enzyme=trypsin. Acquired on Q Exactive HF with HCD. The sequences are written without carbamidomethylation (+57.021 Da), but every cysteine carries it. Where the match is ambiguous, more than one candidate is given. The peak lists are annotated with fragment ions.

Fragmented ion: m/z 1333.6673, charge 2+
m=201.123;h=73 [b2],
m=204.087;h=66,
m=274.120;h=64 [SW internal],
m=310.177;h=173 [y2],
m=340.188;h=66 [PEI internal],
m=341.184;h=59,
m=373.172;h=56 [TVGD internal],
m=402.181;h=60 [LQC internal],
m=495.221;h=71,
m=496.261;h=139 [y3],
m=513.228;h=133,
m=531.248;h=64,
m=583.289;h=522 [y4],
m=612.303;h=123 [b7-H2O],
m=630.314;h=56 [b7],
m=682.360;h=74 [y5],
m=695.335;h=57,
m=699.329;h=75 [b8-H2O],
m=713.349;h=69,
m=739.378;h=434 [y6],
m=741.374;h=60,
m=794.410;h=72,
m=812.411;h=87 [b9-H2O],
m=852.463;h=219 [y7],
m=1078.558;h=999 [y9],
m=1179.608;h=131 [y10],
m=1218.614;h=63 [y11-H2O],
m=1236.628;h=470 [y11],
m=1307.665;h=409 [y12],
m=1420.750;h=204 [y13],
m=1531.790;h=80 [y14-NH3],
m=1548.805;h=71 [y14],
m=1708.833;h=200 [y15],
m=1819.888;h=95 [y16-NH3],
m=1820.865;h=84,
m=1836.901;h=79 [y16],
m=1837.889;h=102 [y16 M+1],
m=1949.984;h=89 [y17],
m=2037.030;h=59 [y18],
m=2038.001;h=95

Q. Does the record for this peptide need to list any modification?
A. None.

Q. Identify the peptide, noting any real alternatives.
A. VTVGDSASLQCQLAGTPEIGVSWYK
Match probability: 0.99
Lower-ranked matches: none close